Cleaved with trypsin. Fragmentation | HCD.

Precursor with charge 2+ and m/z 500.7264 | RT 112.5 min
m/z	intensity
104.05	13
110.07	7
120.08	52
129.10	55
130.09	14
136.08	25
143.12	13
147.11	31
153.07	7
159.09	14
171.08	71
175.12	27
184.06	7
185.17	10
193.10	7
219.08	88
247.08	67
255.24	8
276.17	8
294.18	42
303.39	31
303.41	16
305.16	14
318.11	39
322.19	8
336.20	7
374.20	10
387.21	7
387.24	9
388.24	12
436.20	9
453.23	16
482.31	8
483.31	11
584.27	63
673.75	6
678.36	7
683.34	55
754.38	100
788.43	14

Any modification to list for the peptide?
None.

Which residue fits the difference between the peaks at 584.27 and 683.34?
Gap 99.07: valine (V), residue mass 99.07.

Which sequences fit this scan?
DMAVMMFR (firm, 99%)

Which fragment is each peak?
ion	m/z
immonium M	104.05
immonium F	120.08
y1	175.12
a2	219.08
b2	247.08
y2-NH3	305.16
b3	318.11
y2	322.19
y3-NH3	436.20
y3	453.23
y4	584.27
y5	683.34
y6	754.38

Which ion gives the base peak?
m/z 754.38 is labelled y6, which refers to the last 6 residues (AVMMFR), charge 1+.

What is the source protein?
Heat shock protein 83 (Gp93, Q9VAY2), residues 709 to 716.